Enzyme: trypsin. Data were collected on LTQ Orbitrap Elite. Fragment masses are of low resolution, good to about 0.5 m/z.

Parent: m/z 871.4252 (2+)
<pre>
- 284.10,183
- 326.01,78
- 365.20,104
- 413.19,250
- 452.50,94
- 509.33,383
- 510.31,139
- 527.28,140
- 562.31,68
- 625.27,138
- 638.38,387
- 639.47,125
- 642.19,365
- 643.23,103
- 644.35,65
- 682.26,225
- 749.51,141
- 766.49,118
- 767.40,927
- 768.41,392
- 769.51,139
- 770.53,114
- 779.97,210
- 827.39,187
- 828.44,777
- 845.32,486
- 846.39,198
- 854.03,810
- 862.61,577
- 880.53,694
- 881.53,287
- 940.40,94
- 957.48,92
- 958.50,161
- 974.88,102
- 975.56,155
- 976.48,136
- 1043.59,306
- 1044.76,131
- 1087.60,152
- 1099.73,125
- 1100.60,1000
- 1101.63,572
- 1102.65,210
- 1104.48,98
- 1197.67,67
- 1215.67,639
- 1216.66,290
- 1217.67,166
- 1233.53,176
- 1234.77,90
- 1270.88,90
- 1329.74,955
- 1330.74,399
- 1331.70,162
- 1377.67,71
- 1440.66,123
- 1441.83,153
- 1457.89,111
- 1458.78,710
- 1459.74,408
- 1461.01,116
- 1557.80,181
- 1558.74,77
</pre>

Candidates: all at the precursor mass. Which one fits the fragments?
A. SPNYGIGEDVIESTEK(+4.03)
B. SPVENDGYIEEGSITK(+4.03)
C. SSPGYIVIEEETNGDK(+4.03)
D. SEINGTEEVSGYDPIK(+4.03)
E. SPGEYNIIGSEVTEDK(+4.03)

B
In terms of matched b and y ions, the counts are 2 for A, 21 for B, 0 for C, 1 for D and 1 for E.

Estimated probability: 0.99
Identified fragments: y3 (365.20) | y4 (452.50) | y5 (509.33) | y6 (638.38) | y7 (767.40) | y8 (880.53) | y9 (1043.59) | y10 (1100.60) | y11 (1215.67) | y12 (1329.74) | y13 (1458.78) | y14 (1557.80) | b3 (284.10) | b4 (413.19) | b5 (527.28) | b6 (642.19) | b9 (975.56) | b10 (1104.48) | b11 (1233.53) | b13 (1377.67) | y7-H2O (749.51) | y11-H2O (1197.67) | y13-H2O (1440.66) | b6-NH3 (625.27) | b7-NH3 (682.26) | b8-NH3 (845.32) | b9-H2O (957.48) | b9-NH3 (958.50) | parent-H2O 2+ (862.61) | y6 isotope (639.47) | b6 isotope (643.23) | y7 isotope (768.41) | b8-NH3 isotope (846.39) | y8 isotope (881.53) | y9 isotope (1044.76) | y10 isotope (1101.63) | y11 isotope (1216.66) | y12 isotope (1330.74) | y13 isotope (1459.74) | y14 isotope (1558.74)